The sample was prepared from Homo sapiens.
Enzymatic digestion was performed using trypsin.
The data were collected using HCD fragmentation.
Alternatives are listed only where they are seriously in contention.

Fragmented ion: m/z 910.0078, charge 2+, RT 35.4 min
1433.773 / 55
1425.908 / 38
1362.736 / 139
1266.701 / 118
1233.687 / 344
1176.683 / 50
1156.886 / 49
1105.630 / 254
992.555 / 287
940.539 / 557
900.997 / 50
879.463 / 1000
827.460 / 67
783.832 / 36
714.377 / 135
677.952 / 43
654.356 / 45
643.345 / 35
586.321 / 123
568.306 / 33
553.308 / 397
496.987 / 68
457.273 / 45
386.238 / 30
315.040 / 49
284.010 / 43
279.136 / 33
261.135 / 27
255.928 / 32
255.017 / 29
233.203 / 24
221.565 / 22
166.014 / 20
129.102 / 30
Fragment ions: b4 (386.238), b5 (457.273), y5 (553.308), b6-18 (568.306), b6 (586.321), b7 (643.345), y6 (654.356), b8 (714.377), b9 (827.460), y8 (879.463), p-18^2 (900.997), b10 (940.539), y9 (992.555), y10 (1105.630), y11 (1176.683), y12 (1233.687), b13 (1266.701), y13 (1362.736), y14 (1433.773)
Shortlist:
#1 KSVAAEGALLPQTPPSPR (confidence 99%)
Precursor mass error: +0.6 ppm | Share of listed intensity explained: 87% | Observed mass: 1818.001 Da | Residues the ladder does not order: K1-A4, P11-Q12, P14-R18